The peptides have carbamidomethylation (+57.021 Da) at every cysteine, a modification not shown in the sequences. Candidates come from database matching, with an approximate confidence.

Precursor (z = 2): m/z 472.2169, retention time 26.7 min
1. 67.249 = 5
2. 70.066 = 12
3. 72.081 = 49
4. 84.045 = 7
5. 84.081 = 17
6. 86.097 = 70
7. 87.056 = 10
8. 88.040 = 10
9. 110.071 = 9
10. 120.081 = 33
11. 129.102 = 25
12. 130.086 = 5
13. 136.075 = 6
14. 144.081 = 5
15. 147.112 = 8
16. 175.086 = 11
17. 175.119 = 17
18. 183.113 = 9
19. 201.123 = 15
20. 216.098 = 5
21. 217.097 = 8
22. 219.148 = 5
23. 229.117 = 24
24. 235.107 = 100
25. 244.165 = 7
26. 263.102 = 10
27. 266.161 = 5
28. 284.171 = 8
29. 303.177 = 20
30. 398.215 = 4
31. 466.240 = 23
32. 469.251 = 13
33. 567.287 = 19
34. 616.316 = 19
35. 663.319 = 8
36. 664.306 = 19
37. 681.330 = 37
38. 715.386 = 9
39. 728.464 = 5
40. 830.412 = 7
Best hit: DFNTYGAR [99%]
Elemental formula: C41H58N12O14
Monoisotopic mass: 942.4195 Da
Precursor mass error: -0.3 ppm
Matched intensity: 47%
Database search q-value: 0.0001
Taxon: Toxoplasma gondii
Neutral mass: 942.419 Da
Order not shown by the fragments: D1-F2, G6-A7
Ion assignments: imm. N = 87.056; a1 = 88.040; imm. F = 120.081; imm. Y = 136.075; y1 = 175.119; internal-NT = 216.098; a2 = 235.107; b2 = 263.102; y3 = 303.177; y4 = 466.240; y5 = 567.287; y6-H2O = 663.319; y6-NH3 = 664.306; y6 = 681.330
Probably mixed in: LDVFANHK (2+), giving y1 = 147.112; b2 = 229.117; y2 = 284.171; y3 = 398.215; y4 = 469.251; y5 = 616.316; y6 = 715.386; y7 = 830.412

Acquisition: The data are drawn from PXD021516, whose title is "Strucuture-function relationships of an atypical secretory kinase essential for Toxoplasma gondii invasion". Species of origin: Toxoplasma gondii GT1. Toxoplasma gondii tachyzoites with the rhoptry kinase RON13 knocked down were compared with parental parasites. RON4 was immunoprecipitated and analysed by mass spectrometry to study the RON complex. The study aims to show how RON13 affects phosphorylation and invasion. Digestion of the proteins employed trypsin. Spectra from Q Exactive Plus.